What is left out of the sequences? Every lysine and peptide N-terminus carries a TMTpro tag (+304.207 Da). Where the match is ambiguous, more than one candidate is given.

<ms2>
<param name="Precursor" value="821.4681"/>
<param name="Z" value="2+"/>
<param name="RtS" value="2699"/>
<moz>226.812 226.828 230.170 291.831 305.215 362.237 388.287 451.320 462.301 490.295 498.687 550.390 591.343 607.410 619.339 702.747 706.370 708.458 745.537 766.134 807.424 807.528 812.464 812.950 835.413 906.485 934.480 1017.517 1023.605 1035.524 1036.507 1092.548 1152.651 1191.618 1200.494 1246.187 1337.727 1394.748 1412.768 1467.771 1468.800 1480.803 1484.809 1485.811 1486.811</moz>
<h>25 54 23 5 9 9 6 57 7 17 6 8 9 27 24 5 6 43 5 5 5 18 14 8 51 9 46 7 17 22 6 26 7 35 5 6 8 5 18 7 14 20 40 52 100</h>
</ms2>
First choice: GQESEVTGVK - 99%
Chemical formula: C58[13C]14H122N14[15N]4O24 | Calculated mass: 1640.9230 Da | Precursor mass error: -0.9 ppm | Backbone bonds with an ion: 9 of 9 | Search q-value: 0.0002 | Neutral mass: 1640.922 Da | Stretches of unproven order: none
Explained peaks:
| m/z | ion |
|---|---|
| 305.22 | whole tag |
| 362.24 | b1 |
| 451.32 | y1 |
| 462.30 | a2 |
| 490.30 | b2 |
| 550.39 | y2 |
| 591.34 | a3 |
| 607.41 | y3 |
| 619.34 | b3 |
| 706.37 | b4 |
| 708.46 | y4 |
| 807.53 | y5 |
| 812.46 | precursor-H2O++ |
| 812.95 | precursor-NH3++ |
| 835.41 | b5 |
| 906.49 | a6 |
| 934.48 | b6 |
| 1017.52 | b7-H2O |
| 1023.61 | y7 |
| 1035.52 | b7 |
| 1092.55 | b8 |
| 1152.65 | y8 |
| 1191.62 | b9 |

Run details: Proteolytic enzyme: trypsin. The instrument was Orbitrap Fusion Lumos.